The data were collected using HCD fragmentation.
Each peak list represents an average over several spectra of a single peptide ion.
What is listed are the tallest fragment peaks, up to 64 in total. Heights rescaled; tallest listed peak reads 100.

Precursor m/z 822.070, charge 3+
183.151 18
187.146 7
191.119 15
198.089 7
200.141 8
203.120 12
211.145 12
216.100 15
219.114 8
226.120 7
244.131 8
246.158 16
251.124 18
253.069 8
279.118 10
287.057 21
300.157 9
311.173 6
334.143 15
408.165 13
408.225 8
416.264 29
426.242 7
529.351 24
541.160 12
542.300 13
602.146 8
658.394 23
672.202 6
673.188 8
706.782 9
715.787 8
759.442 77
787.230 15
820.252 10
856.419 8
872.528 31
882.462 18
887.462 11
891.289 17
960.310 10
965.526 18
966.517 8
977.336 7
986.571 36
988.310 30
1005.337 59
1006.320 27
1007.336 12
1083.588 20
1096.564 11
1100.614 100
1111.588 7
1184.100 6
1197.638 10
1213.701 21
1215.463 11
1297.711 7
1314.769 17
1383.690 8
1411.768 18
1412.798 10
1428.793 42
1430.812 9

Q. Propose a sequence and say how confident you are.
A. AFDM[Oxidation]C[Carbamidomethyl]ANPLNTLNNLTELGIAR (near certain)

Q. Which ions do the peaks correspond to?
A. 183.151: PL-28 internal, 191.119: a2, 198.089: NT-18 internal, 211.145: PL internal, 216.100: NT internal, 219.114: b2, 246.158: y2, 300.157: ELG internal, 334.143: b3, 416.264: y4, 426.242: PLNT internal, 529.351: y5, 542.300: y10-17^2, 658.394: y6, 759.442: y7, 872.528: y8, 986.571: y9, 1083.588: y10-17, 1100.614: y10, 1213.701: y11, 1297.711: y12-17, 1411.768: y13-17, 1428.793: y13

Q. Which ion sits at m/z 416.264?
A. m/z 416.264 = y4; the last 4 residues (GIAR), charge 1+.

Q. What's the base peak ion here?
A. m/z 1100.614 corresponds to y10, i.e. the last 10 residues (NNLTELGIAR), charge 1+.

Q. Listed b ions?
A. b2 and b3.